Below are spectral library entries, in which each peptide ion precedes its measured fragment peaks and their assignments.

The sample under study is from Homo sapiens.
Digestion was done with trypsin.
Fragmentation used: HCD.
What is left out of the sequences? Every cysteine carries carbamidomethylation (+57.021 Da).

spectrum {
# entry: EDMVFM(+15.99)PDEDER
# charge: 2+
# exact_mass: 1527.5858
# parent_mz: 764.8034
1. 116.0708|3
2. 120.0447|3
3. 120.0814|19 "imm F"
4. 121.8615|3
5. 129.1031|10
6. 136.0761|8
7. 147.1137|3
8. 175.1199|29 "y1+"
9. 181.0619|4
10. 199.0717|5
11. 203.1203|5
12. 214.0873|6
13. 227.0459|4
14. 227.0679|20 "b2-H2O+"
15. 245.0783|33 "b2+"
16. 279.4601|4
17. 284.0090|5
18. 284.0765|4
19. 304.1634|72 "y2+"
20. 313.0294|6
21. 358.1095|31 "b3-H2O+"
22. 374.1021|35
23. 376.1200|6 "b3+"
24. 392.1126|9
25. 394.1833|4 "int VFM(+15.99)"
26. 413.1712|5
27. 419.1947|6 "y3+"
28. 548.2346|27 "y4+"
29. 603.2426|5
30. 760.3188|100 "y6+"
31. 891.3642|10
32. 907.3495|8 "y7+"
33. 990.4202|21 "y8-CH4SO+"
34. 1018.4616|6
35. 1038.4070|12
36. 1054.4219|17 "y8+"
37. 1212.7511|6
}
Estimated confidence: almost certain, 99%